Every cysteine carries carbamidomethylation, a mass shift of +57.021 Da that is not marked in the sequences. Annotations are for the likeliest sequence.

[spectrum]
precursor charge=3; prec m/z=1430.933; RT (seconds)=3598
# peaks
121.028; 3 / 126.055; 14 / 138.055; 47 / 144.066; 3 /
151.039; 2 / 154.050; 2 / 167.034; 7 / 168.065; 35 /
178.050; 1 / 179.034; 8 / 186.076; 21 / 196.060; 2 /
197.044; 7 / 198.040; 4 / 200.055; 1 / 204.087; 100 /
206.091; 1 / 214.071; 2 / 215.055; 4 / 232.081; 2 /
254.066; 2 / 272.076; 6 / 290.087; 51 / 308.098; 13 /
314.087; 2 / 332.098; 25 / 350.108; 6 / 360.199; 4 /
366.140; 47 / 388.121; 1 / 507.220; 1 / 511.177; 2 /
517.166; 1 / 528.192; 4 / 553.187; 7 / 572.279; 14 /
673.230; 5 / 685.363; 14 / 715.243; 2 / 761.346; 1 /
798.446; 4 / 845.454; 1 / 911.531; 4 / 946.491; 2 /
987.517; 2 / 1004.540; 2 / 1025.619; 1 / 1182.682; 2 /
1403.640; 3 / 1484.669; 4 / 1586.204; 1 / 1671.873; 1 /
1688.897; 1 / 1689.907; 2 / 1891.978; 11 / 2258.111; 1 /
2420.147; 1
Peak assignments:
m/z 360.199: y3
m/z 572.279: y5
m/z 685.363: y6
m/z 798.446: y7
m/z 911.531: y8
m/z 1182.682: y11
m/z 507.220: b5
m/z 1004.540: b10
m/z 761.346: b8-NH3
m/z 987.517: b10-NH3
m/z 138.055: HexNAc fragment
m/z 144.066: HexNAc fragment
m/z 168.065: HexNAc-2H2O
m/z 186.076: HexNAc-H2O
m/z 204.087: HexNAc
m/z 290.087: NeuGc-H2O
m/z 308.098: NeuGc
m/z 366.140: HexHexNAc
m/z 528.192: Hex2HexNAc
m/z 946.491: Y1++
m/z 1688.897: Y0
m/z 1891.978: Y1
m/z 1689.907: Y0 iso1
Proposed peptide: YTGN[+2601.8945]ASALLILPDQGR
ID confidence: 90%
Elemental formula: C172H280N28O97 | Share of listed intensity explained: 75% | Backbone bonds with an ion: 6 of 15 | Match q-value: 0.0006 | Protein: Serine protease inhibitor A3K (Serpina3k, P07759) | Organism: Mus musculus | Order not fixed by the main ion series: Y1-A5, S6-L8, P12-D13, Q14-R16

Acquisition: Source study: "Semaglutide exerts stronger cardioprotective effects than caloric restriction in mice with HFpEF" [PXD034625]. The analysed material came from Mus musculus. Proteins from plasma digested with trypsin, peptides fractionated offline (Dionex Ultimate 3000), separated by Easy-nLC 1200 and measured on Orbitrap Exploris 480 or Q Exactive HF; DDA library runs, DIA for samples. Proteins were proteolysed with trypsin. The data were collected using HCD fragmentation.